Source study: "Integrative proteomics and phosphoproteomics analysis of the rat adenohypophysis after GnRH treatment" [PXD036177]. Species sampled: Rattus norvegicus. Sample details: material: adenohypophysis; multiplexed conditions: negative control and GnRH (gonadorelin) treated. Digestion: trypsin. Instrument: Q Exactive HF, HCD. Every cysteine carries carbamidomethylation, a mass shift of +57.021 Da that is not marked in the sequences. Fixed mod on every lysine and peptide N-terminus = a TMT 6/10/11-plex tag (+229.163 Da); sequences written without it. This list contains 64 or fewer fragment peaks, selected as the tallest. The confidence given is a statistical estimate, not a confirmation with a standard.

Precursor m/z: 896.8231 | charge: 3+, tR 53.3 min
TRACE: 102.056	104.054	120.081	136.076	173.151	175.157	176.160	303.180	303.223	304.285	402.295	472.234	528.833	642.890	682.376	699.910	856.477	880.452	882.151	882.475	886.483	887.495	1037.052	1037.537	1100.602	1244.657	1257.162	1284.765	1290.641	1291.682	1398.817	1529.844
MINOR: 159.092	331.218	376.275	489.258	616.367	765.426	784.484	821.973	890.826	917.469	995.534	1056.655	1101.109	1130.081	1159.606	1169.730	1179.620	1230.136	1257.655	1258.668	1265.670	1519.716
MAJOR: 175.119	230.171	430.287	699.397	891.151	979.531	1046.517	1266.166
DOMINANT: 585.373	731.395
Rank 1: TVWDWELMNDIKPIWQR
Confidence: confident
Mods: only the fixed ones; Calculated mass: 2687.4300 Da; Precursor mass error: +6.5 ppm; Intensity explained: 81%; Bonds covered: 15 of 16; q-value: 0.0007; Protein match: Endoplasmin (Hsp90b1, Q66HD0); Species: Rattus norvegicus; Precursor neutral mass: 2687.447 Da; Order not fixed by the main ion series: P13-I14
Marked peaks: imm E = 102.056; imm M = 104.054; imm W = 159.092; y1 = 175.119; tag ion = 230.171; y2 = 303.180; a1 = 303.223; b1 = 331.218; a2 = 402.295; b2 = 430.287; y3-NH3 = 472.234; y3 = 489.258; y6^2 = 528.833; y7^2 = 585.373; b3 = 616.367; y8^2 = 642.890; y5-NH3 = 682.376; y5 = 699.397; y9^2 = 699.910; b4 = 731.395; y10^2 = 765.426; y11^2 = 821.973; y12^2 = 886.483; precursor-H2O^3 = 890.826; precursor-NH3^3 = 891.151; b5 = 917.469; y13^2 = 979.531; b12^2 = 995.534; y14^2 = 1037.052; b6 = 1046.517; y6 = 1056.655; b14^2 = 1100.602; b14^2 iso1 = 1101.109; y15^2 = 1130.081; b7 = 1159.606; y7 = 1169.730; y16^2 = 1179.620; b16^2 = 1257.655; y8 = 1284.765; b8 = 1290.641; y9 = 1398.817; b10 = 1519.716; y10 = 1529.844